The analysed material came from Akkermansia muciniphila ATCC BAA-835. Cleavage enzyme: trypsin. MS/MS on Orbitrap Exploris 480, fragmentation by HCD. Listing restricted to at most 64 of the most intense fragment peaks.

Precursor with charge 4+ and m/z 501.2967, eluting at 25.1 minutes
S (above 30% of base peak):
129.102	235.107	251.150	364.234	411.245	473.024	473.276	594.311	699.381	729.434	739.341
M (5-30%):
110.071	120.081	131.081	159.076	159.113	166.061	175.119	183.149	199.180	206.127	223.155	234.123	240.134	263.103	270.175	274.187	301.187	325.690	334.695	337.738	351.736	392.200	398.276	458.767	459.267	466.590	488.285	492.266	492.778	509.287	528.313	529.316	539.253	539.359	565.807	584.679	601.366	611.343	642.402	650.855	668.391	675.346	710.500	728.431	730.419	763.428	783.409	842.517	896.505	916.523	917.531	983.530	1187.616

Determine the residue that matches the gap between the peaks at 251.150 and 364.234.
Gap of 113.084 observed, consistent with residue mass 113.084 for leucine or isoleucine (L/I).

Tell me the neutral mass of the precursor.
That works out to 2001.158 Da: (m/z − 1.00728) × 4.

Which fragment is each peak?
m/z 175.119: y_1
m/z 274.187: y_2
m/z 411.245: y_3
m/z 206.127: y_3^2+
m/z 270.175: y_4^2+
m/z 334.695: y_5^2+
m/z 783.409: y_6
m/z 983.530: y_8
m/z 492.266: y_8^2+
m/z 565.807: y_9^2+
m/z 1187.616: y_10
m/z 594.311: y_10^2+
m/z 650.855: y_11^2+
m/z 699.381: y_12^2+
m/z 466.590: y_12^3+
m/z 763.428: y_13^2+
m/z 509.287: y_13^3+
m/z 584.679: y_15^3+
m/z 473.024: y_16^4+
m/z 251.150: b_2
m/z 364.234: b_3
m/z 351.736: b_6^2+
m/z 325.690: y_5-18^2+
m/z 223.155: a_2
m/z 235.107: int(FS)
m/z 110.071: immonium H
m/z 120.081: immonium F
m/z 473.276: y_16^4+ iso1

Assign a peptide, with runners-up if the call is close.
LHLIKPLGFSLDEKHVR
How sure: 99%